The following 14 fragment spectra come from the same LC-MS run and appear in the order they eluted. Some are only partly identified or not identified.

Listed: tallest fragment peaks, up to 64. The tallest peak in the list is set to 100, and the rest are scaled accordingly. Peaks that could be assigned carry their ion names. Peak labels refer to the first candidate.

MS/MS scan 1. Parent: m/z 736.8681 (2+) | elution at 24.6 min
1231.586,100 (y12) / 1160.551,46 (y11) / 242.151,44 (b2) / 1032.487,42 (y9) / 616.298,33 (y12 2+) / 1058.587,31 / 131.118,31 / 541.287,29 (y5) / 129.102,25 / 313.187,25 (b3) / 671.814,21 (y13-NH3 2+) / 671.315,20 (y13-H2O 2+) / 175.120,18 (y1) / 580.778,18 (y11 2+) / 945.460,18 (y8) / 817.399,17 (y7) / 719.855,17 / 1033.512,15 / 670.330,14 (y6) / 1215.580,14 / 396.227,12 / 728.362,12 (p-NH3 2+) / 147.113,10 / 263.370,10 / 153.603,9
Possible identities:
1. LQAGASQFEHSAAR (very strong)
PTMs: none; Cleavages seen: 8 of 13; Termini: one end was not made by the enzyme; Order not fixed by the main ion series: L1-Q2, G4-A5, H10-A13

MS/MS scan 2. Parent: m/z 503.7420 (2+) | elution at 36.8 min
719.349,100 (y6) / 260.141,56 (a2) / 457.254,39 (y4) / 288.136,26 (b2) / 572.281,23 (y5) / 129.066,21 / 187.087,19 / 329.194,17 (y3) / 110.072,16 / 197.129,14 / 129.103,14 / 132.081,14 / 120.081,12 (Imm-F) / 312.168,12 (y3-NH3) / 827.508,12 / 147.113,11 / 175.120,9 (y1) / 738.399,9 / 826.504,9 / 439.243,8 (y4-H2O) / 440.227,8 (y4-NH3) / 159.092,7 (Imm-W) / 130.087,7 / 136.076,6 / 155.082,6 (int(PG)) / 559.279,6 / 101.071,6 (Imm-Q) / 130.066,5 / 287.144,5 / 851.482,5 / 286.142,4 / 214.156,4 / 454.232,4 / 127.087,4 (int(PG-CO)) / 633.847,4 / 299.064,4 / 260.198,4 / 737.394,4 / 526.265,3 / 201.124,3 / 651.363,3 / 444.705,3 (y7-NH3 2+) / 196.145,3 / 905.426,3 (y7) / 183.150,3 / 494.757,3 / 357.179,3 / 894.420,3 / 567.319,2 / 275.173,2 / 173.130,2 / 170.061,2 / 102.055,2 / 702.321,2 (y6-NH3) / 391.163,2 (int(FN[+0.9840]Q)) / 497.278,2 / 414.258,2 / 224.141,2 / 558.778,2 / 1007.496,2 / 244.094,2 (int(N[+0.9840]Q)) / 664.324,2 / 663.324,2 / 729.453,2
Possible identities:
1. TWFN[+0.9840]QPGR (very strong)
PTMs: deamidation on N4; Cleavages seen: 6 of 7; Order not fixed by the main ion series: P6-G7

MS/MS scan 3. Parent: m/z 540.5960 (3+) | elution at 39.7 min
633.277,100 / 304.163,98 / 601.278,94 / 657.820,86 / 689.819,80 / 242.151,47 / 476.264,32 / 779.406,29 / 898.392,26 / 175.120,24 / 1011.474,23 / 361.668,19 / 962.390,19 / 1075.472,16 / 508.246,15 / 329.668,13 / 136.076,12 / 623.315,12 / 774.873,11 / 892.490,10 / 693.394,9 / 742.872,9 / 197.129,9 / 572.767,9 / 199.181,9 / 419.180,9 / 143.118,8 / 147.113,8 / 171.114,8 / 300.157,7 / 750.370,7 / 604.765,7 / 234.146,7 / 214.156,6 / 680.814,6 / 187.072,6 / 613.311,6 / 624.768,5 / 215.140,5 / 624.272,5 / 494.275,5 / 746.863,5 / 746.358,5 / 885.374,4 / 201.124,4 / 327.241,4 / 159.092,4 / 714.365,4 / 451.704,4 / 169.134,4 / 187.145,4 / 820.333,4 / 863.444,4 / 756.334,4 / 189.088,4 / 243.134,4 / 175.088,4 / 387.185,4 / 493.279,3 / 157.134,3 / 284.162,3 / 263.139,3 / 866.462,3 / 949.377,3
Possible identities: unassigned

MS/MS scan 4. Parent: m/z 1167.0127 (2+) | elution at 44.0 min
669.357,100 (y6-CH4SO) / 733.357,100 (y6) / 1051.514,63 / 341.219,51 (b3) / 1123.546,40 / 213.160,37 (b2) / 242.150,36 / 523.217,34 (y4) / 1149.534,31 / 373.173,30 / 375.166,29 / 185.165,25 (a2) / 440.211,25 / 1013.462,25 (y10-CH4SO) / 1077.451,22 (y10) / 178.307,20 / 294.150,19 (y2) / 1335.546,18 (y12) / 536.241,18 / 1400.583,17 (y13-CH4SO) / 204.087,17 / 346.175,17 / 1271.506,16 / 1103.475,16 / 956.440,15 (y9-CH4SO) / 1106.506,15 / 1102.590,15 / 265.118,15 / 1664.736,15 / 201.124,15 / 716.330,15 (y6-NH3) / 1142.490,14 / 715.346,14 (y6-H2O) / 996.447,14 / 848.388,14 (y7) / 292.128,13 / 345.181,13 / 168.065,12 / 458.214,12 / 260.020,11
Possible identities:
1. VLQYTTYEEEGGDDPLNDM[+15.9949]K (strong)
PTMs: oxidation on M19; Cleavages seen: 8 of 19; Order not fixed by the main ion series: V1-L2, Y4-E8, G11-D13, P15-L16, N17-D18, M19-K20

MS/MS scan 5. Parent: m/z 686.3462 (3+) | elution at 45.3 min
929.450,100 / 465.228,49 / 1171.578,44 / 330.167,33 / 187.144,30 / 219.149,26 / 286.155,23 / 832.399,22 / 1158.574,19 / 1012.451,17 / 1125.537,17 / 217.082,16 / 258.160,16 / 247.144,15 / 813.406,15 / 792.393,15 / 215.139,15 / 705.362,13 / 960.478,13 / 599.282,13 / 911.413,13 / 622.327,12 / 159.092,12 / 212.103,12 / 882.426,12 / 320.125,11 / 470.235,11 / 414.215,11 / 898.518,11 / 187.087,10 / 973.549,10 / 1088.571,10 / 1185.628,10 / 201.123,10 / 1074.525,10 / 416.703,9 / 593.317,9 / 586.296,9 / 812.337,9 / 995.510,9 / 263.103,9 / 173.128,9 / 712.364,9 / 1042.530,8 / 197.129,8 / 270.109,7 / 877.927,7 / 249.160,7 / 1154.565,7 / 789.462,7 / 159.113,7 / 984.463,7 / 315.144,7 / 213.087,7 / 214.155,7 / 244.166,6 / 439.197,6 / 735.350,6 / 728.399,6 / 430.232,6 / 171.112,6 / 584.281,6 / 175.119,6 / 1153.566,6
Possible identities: no confident match

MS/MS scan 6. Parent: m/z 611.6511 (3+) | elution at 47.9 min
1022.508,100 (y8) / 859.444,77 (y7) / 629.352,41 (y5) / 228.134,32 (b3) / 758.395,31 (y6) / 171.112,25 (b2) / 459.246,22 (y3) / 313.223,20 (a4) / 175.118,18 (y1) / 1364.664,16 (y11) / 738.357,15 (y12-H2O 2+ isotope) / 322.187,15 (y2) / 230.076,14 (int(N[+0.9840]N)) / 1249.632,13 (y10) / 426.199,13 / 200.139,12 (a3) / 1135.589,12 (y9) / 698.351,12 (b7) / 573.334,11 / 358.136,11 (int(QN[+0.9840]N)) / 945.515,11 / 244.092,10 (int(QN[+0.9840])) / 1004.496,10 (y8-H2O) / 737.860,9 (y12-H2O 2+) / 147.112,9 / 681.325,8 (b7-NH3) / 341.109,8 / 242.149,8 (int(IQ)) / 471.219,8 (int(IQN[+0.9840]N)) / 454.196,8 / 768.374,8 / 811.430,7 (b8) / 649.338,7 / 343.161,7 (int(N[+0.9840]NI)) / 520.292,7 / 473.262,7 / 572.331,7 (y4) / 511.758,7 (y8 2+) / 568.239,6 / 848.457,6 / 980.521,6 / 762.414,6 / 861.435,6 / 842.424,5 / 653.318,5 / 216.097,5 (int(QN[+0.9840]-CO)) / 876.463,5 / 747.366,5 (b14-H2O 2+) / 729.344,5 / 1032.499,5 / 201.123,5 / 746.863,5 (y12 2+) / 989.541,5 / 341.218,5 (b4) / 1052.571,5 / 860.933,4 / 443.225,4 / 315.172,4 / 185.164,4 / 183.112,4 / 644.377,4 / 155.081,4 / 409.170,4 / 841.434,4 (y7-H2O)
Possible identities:
1. IGGIQN[+0.9840]NIYTEGLHFR (moderate)
2. IGGIQNN[+0.9840]IYTEGLHFR (very weak)
3. IGGIQ[+0.9840]NNIYTEGLHFR (very weak)

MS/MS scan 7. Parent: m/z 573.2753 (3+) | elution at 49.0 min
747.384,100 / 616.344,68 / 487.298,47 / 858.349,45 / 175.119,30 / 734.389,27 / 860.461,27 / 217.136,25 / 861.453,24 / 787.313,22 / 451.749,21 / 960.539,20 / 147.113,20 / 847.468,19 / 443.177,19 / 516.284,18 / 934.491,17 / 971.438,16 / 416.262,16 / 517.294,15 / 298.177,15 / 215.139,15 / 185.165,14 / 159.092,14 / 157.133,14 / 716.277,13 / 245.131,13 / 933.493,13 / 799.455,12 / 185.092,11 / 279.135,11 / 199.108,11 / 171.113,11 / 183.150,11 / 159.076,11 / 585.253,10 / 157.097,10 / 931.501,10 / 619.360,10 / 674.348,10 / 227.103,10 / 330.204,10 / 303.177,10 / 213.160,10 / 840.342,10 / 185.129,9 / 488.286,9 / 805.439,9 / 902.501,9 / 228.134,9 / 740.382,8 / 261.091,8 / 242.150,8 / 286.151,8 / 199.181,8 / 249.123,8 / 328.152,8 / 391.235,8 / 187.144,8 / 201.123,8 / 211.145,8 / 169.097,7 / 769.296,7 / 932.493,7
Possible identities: unassigned

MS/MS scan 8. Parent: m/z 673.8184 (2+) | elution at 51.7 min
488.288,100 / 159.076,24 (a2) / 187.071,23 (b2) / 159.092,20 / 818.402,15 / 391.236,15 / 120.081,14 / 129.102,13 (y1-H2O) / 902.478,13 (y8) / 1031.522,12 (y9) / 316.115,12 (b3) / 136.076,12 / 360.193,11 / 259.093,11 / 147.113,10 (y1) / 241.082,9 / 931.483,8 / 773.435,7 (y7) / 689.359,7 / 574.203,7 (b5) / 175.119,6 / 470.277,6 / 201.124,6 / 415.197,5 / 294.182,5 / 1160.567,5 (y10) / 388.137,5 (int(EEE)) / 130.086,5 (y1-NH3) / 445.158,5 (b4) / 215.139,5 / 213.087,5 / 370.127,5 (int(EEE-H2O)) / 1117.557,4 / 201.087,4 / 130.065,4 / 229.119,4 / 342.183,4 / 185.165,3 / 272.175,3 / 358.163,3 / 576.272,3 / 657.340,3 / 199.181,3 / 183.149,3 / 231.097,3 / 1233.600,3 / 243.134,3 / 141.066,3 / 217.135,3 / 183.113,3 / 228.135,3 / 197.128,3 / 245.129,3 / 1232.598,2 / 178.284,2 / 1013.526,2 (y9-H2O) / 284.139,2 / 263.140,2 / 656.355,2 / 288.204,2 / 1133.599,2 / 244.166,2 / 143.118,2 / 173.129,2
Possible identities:
1. Q[+0.9840]GEEEDAEVIVK (weak)

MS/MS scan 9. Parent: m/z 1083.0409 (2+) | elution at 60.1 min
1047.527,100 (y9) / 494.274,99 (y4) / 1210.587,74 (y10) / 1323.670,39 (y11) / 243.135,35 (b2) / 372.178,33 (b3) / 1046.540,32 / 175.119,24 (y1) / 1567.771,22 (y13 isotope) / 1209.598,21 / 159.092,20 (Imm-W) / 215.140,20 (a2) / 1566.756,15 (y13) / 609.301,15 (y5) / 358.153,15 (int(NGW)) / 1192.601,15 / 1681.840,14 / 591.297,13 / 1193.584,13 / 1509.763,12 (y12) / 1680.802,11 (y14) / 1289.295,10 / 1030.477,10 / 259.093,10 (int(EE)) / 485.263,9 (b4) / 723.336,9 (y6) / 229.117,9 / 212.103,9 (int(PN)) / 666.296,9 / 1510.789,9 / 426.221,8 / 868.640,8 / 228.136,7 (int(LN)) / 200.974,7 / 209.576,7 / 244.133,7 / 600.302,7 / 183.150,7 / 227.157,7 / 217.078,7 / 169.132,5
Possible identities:
1. IEELNGWIYPNINN[+0.9840]GVYR (very strong)
PTMs: deamidation on N14; Cleavages seen: 12 of 17; Order not fixed by the main ion series: I1-E2, P10-I12, G15-Y17

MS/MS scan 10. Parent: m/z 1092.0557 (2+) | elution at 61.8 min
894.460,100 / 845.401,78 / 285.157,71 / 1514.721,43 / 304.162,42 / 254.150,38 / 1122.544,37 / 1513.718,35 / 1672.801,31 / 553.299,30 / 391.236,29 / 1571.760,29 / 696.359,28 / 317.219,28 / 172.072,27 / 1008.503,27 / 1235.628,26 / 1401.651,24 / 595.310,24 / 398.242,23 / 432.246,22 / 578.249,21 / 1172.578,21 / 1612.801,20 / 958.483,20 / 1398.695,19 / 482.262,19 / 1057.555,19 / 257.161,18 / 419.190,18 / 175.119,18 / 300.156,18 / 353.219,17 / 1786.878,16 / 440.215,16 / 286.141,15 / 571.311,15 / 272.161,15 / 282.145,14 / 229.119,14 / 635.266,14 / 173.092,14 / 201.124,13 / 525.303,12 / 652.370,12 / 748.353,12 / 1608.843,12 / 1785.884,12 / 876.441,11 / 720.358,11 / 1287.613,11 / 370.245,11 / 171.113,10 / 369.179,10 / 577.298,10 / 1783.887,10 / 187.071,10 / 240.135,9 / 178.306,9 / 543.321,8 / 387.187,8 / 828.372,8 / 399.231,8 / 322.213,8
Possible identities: unknown

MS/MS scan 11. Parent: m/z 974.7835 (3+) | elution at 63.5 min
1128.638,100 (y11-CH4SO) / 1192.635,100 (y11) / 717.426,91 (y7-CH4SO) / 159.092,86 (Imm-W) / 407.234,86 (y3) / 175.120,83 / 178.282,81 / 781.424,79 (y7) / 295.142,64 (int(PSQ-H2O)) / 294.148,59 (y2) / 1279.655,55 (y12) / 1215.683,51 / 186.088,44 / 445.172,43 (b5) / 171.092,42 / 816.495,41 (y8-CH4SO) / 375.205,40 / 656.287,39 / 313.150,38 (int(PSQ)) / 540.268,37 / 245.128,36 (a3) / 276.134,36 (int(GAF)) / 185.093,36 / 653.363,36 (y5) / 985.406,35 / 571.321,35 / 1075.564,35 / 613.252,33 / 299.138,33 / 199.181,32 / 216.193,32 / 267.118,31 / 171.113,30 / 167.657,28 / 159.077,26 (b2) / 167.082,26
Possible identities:
1. ASNGDAWFEANGQMYSPSQVGAFVLM[+15.9949]K isolated at M+1 (moderate)
2. ASNGDAWFEAN[+0.9840]GQMYSPSQVGAFVLM[+15.9949]K (very weak)

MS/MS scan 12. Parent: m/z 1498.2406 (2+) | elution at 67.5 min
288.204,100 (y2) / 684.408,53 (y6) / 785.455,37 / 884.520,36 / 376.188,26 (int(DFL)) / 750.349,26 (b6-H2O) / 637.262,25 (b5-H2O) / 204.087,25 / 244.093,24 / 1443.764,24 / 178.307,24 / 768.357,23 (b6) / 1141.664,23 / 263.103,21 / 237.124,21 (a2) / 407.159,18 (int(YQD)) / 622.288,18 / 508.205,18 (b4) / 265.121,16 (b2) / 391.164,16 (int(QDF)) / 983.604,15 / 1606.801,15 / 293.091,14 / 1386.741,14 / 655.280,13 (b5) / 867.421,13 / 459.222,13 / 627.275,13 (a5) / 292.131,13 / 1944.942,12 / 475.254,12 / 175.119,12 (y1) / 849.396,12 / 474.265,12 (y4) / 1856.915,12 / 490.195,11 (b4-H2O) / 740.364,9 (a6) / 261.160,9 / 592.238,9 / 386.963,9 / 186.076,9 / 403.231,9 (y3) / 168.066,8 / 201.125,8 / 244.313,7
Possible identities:
1. TYQDFLIPSSTYYGGGMSAVVAPIADIR isolated at M+3 (strong)
PTMs: none; Cleavages seen: 9 of 27; Order not fixed by the main ion series: T1-Y2, Q3-D4, I7-A22, P23-I24

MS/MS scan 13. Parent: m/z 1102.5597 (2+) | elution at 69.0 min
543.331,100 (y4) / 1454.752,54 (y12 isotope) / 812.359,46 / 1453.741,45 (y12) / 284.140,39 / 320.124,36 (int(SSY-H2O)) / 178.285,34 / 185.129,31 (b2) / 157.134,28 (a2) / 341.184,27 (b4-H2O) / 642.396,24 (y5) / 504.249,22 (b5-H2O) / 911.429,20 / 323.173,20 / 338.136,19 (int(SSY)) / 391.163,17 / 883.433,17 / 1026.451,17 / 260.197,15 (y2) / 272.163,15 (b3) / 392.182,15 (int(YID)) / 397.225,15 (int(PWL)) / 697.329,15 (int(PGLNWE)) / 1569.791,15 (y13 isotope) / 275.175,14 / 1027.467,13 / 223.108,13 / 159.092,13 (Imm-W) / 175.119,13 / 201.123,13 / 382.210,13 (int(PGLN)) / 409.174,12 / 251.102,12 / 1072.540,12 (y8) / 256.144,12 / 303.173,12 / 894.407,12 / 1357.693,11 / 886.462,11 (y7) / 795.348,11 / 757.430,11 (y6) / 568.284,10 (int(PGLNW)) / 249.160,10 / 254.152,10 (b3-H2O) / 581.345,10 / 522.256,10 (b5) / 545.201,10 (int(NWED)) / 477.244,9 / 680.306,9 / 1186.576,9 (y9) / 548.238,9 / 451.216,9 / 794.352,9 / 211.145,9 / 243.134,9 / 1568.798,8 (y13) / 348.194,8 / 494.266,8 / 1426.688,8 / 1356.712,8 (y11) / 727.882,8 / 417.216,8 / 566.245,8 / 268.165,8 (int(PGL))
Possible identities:
1. AISSYIDPGLNWEDVPWLK isolated at M+1 (very strong)
PTMs: none; Cleavages seen: 13 of 18; Order not fixed by the main ion series: A1-I2, S4-Y5, G9-L10, P16-W17, L18-K19

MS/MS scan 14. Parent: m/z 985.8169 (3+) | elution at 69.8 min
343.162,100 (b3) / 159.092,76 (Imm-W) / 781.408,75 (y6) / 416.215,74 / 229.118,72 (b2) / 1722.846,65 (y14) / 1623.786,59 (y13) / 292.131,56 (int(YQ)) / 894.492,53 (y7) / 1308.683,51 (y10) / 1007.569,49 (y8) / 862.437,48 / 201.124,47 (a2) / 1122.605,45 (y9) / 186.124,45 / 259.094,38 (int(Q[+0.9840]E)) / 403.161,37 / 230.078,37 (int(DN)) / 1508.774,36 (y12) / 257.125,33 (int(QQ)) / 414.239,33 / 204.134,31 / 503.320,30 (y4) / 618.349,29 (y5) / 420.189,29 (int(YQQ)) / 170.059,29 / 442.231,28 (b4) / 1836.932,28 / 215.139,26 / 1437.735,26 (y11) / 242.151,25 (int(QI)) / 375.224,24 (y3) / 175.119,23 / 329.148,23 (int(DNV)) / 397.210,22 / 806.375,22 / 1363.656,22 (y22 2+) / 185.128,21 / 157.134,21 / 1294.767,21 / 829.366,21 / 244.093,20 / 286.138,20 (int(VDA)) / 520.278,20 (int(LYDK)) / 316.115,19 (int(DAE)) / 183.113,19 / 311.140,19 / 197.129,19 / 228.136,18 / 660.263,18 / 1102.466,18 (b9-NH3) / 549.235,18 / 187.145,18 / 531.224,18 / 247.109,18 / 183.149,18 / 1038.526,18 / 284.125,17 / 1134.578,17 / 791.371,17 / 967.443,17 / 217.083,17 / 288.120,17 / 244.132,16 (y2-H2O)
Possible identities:
1. LDNVQ[+0.9840]EYQQIVDAEWDILYDKLDK isolated at M+1 (very weak)
2. LDNVQEYQ[+0.9840]QIVDAEWDILYDKLDK isolated at M+1 (very weak)
3. LDNVQEYQQ[+0.9840]IVDAEWDILYDKLDK isolated at M+1 (very weak)

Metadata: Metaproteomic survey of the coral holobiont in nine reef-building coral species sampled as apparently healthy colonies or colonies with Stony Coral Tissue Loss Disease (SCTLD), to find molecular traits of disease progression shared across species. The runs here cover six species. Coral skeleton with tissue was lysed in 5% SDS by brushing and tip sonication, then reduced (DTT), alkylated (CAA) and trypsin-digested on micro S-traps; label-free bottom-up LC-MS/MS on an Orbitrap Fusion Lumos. Recorded for this sample: organism: Pseudodiploria strigosa; material: coral nubbin (tissue with skeleton). Digestion: trypsin. Data were collected on Orbitrap Fusion Lumos.